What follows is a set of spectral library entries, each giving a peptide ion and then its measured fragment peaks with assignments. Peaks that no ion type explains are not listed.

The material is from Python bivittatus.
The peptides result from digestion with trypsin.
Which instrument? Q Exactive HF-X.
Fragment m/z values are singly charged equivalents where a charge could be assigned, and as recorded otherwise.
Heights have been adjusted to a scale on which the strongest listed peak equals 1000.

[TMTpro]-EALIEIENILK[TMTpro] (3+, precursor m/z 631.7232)
```
200.1394; 54 internal NI-CO
215.1391; 44 internal IE-CO
225.1234; 25 internal IE-H2O
226.0821; 49 internal EN-H2O
228.1342; 20 internal NI
243.1339; 116 internal IE
244.0926; 58 internal EN
305.2146; 29 tag ion
354.1654; 16 internal EIE-H2O
356.2178; 11 internal LIE
357.1767; 58 internal IEN
372.1764; 14 internal EIE
434.2572; 53 b(1)
451.3198; 467 y(1)
505.2942; 134 b(2)
564.4040; 710 y(2)
590.3831; 27 a(3)
618.3780; 561 b(3)
677.4879; 68 y(3)
703.4669; 18 a(4)
731.4619; 511 b(4)
774.5048; 17 y(4)-NH3
791.5314; 72 y(4)
832.5098; 31 a(5)
860.5046; 1000 b(5)
903.5469; 27 y(5)-NH3
920.5735; 32 y(5)
945.5900; 12 a(6)
955.5800; 12 b(6)-H2O
973.5883; 147 b(6)
1102.6315; 70 b(7)
1216.6747; 63 b(8)
1329.7578; 38 b(9)
```
Probability correct: 99%